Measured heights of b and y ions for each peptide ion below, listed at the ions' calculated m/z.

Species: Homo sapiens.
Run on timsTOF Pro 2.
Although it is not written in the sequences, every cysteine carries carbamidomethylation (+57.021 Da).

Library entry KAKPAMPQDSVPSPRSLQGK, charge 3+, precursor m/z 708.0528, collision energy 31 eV
(328.2343,639) b3
(332.1928,761) y3
(425.2871,489) b4
(484.2551,843) b9 2+
(485.2774,449) y9 2+
(496.3242,666) b5
(527.7711,822) b10 2+
(577.3054,591) b11 2+
(578.3276,958) y11 2+
(627.3647,442) b6
(785.4628,462) y7
(813.9171,510) y15 2+
(849.4356,890) y16 2+
(872.4948,802) y8
(897.9620,741) y17 2+
(967.5030,401) b9
(969.5476,999) y9
(1054.5350,591) b10
(1068.6160,61) y10
(1153.6034,591) b11
(1270.6750,177) y12

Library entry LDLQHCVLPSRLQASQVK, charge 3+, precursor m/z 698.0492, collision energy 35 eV
(461.2718,433) y4
(470.2609,491) b4
(607.3198,772) b5
(613.8644,391) y11 2+
(660.3481,772) b11 2+
(660.3675,587) y6
(663.3986,534) y12 2+
(743.4139,999) y13 2+
(767.3505,375) b6
(773.4516,206) y7
(811.9434,391) y14 2+
(816.4379,333) b14 2+
(859.9540,830) b15 2+
(866.4189,254) b7
(875.9727,380) y15 2+
(923.9833,576) b16 2+
(932.5147,507) y16 2+
(973.5175,587) b17 2+
(979.5030,349) b8
(1113.6375,423) y10
(1163.5878,248) b10
(1325.7899,449) y12
(1485.8206,48) y13

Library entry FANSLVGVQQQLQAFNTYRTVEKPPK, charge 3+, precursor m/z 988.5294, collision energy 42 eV
(333.1557,331) b3
(420.1878,425) b4
(533.2719,514) b5
(632.3402,999) b6
(666.8671,766) y11 2+
(689.3617,500) b7
(775.9199,346) y13 2+
(788.4301,415) b8
(798.4720,252) y7
(896.4912,59) y15 2+
(916.4887,341) b9
(1024.5498,495) y17 2+
(1088.5791,435) y18 2+
(1138.1133,440) y19 2+
(1166.6240,524) y20 2+
(1216.1582,579) y21 2+
(1218.6841,583) y10
(1316.2163,450) y23 2+

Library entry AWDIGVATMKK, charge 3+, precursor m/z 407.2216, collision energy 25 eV
(258.1237,402) b2
(275.2078,968) y2
(373.1506,320) b3
(507.2959,163) y4
(543.2562,408) b5
(574.8102,999) y10 2+
(578.3331,308) y5
(642.3246,659) b6
(677.4015,421) y6
(713.3617,547) b7
(734.4229,792) y7
(847.5070,446) y8
(962.5339,63) y9

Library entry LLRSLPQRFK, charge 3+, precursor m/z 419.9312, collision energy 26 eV
(294.1812,182) y2
(338.2005,838) y5 2+
(383.2765,359) b3
(450.2823,640) y3
(470.3085,359) b4
(482.8062,536) b8 2+
(516.3091,650) y8 2+
(572.8511,609) y9 2+
(578.3409,952) y4
(583.3926,806) b5
(675.3937,999) y5
(788.4777,286) y6
(808.5040,489) b7
(875.5098,323) y7

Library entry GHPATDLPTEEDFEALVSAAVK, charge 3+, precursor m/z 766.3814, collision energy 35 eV
(475.2875,322) y5
(574.3559,754) y6
(687.4399,203) y7
(692.3362,601) b7
(705.8123,965) b13 2+
(758.4771,466) y8
(887.5197,999) y9
(1019.4792,423) b10
(1263.5488,457) b12
(1410.6172,322) b13

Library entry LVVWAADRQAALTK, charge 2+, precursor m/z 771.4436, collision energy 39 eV
(248.1605,999) y2
(498.3075,526) b4
(569.3446,642) b5
(755.4086,518) b7
(973.5425,928) y9
(1039.5684,571) b9
(1044.5796,446) y10
(1110.6055,660) b10
(1181.6426,562) b11
(1294.7267,820) b12
(1395.7743,651) b13

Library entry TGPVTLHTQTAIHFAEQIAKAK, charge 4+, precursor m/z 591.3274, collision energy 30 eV
(346.2449,280) y3
(417.2820,357) y4
(456.2453,466) b5
(503.2900,813) y9 2+
(530.3661,543) y5
(571.8195,668) y10 2+
(658.4246,57) y6
(663.8801,424) y12 2+
(679.3648,445) b13 2+
(706.3882,694) b7
(714.4039,579) y13 2+
(778.4332,264) y14 2+
(787.4672,704) y7
(788.4175,104) b15 2+
(828.9570,533) y15 2+
(858.5043,999) y8
(897.4865,305) y16 2+
(916.9681,492) b17 2+
(954.0285,994) y17 2+
(1004.5524,507) y18 2+
(1005.5728,419) y9
(1009.0287,223) b19 2+
(1107.5793,274) b11
(1220.6633,280) b12

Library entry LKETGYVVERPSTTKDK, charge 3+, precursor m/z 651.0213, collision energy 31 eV
(371.2289,390) b3
(388.7111,302) y7 2+
(630.3513,736) y11 2+
(711.8830,482) y12 2+
(740.3937,526) y13 2+
(790.9175,999) y14 2+
(791.4298,439) b7
(855.4388,560) y15 2+
(919.4863,404) y16 2+
(1160.6270,49) y10
(1259.6954,297) y11

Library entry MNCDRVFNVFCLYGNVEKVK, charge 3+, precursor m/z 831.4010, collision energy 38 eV
(246.1812,185) y2
(374.2762,362) y3
(388.6625,327) b6 2+
(406.1213,185) b3
(468.7611,222) y8 2+
(503.3188,185) y4
(519.2182,999) b8 2+
(521.1483,161) b4
(525.3031,255) y9 2+
(568.7524,547) b9 2+
(602.3872,242) y5
(605.3184,290) y10 2+
(642.2866,541) b10 2+
(677.2494,116) b5
(678.8527,345) y11 2+
(716.4301,380) y6
(722.3019,240) b11 2+
(728.3868,336) y12 2+
(773.4516,342) y7
(776.3178,100) b6
(778.8440,268) b12 2+
(785.4083,270) y13 2+
(860.3757,153) b13 2+
(888.8864,240) b14 2+
(923.3862,401) b7
(936.5149,493) y8
(986.5273,192) y16 2+
(995.4421,222) b16 2+
(1037.4292,109) b8
(1044.0408,126) y17 2+
(1049.5990,227) y9
(1059.9634,175) b17 2+
(1124.0109,177) b18 2+
(1124.0562,183) y18 2+
(1136.4976,205) b9
(1173.5450,155) b19 2+
(1181.0775,172) y19 2+
(1209.6296,159) y10
(1283.5659,301) b10
(1356.6980,122) y11
(1443.5967,46) b11
(1556.6807,170) b12

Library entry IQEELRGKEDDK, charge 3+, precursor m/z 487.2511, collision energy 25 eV
(242.1499,454) b2
(262.1397,375) y2
(371.1925,391) b3
(506.2093,348) y4
(545.2804,284) y9 2+
(599.8068,320) b10 2+
(609.8017,801) y10 2+
(657.3203,296) b11 2+
(673.8309,999) y11 2+

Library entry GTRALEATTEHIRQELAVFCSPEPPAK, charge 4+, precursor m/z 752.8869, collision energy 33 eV
(363.1951,396) y7 2+
(412.2554,797) y4
(443.2104,750) y8 2+
(516.7446,483) y9 2+
(566.2788,585) y10 2+
(584.2913,810) b11 2+
(628.3413,451) b6
(638.3508,561) y6
(699.3784,253) b7
(725.3828,999) y7
(800.4261,175) b8
(885.4135,750) y8
(903.9765,419) b16 2+
(939.4951,709) b17 2+
(989.0292,580) b18 2+
(990.0120,410) y17 2+
(1032.4819,147) y9
(1062.5635,691) b19 2+
(1131.5503,138) y10
(1142.5787,442) b20 2+
(1186.0948,267) b21 2+
(1202.5874,659) y11
(1299.1425,336) b23 2+

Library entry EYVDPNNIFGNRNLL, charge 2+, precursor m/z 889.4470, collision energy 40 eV
(293.1132,868) b2
(392.1816,999) b3
(507.2086,571) b4
(515.3300,387) y4
(629.3729,434) y5
(686.3944,440) y6
(718.3043,654) b6
(832.3472,583) b7
(833.4628,446) y7
(945.4312,357) b8
(946.5469,583) y8
(1060.5898,476) y9
(1092.4996,458) b9
(1174.6327,303) y10
(1263.5641,357) b11
(1271.6855,559) y11
(1386.7124,583) y12
(1485.7809,309) y13